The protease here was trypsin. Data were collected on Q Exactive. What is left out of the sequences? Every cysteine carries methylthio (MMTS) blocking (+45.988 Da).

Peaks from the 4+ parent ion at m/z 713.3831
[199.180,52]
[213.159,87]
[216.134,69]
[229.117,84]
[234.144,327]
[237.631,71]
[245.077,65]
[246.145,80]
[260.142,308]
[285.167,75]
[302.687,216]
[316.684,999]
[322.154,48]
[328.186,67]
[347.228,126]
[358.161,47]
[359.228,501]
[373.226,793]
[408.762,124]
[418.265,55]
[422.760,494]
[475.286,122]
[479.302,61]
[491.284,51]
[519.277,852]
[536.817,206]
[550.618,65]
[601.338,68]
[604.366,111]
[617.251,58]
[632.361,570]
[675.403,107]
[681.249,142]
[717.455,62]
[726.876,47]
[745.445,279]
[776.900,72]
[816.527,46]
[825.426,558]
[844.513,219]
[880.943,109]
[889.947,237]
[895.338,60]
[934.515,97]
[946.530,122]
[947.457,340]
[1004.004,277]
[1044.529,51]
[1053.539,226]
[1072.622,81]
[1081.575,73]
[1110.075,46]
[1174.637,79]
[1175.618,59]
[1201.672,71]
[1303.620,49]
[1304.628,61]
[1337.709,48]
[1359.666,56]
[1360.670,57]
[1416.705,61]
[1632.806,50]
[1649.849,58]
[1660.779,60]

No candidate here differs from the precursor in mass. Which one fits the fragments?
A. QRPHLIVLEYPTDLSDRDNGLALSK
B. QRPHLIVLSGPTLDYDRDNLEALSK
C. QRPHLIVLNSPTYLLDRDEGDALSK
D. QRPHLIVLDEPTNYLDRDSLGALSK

Option D: QRPHLIVLDEPTNYLDRDSLGALSK. b and y ion matches: 18 for A, 17 for B, 17 for C and 31 for D.

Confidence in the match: 98%
Matched peaks:
* 234.144 = y2 +SK
* 347.228 = y3 +L
* 418.265 = y4 +A
* 475.286 = y5 +G
* 675.403 = y7 +SL
* 946.530 = y9 +RD
* 1174.637 = y11 +LD
* 1337.709 = y12 +Y
* 776.900 = y14^2 +TN
* 1649.849 = y15 +P
* 825.426 = y15^2
* 550.618 = y15^3
* 889.947 = y16^2 +E
* 947.457 = y17^2 +D
* 1004.004 = y18^2 +L
* 1053.539 = y19^2 +V
* 1110.075 = y20^2 +I
* 285.167 = b2 +QR
* 519.277 = b4 +PH
* 260.142 = b4^2
* 632.361 = b5 +L
* 316.684 = b5^2
* 745.445 = b6 +I
* 373.226 = b6^2
* 844.513 = b7 +V
* 422.760 = b7^2
* 479.302 = b8^2 +L
* 1072.622 = b9 +D
* 536.817 = b9^2
* 1201.672 = b10 +E
* 601.338 = b10^2
* 216.134 = y2-H2O
* 1044.529 = y10-NH3
* 1632.806 = y15-NH3
* 880.943 = y16-H2O^2
* 491.284 = a4
* 604.366 = a5
* 717.455 = a6
* 213.159 = internal-IV
* 229.117 = internal-LD
* 245.077 = internal-DE
* 328.186 = internal-VLD
* 358.161 = internal-LDE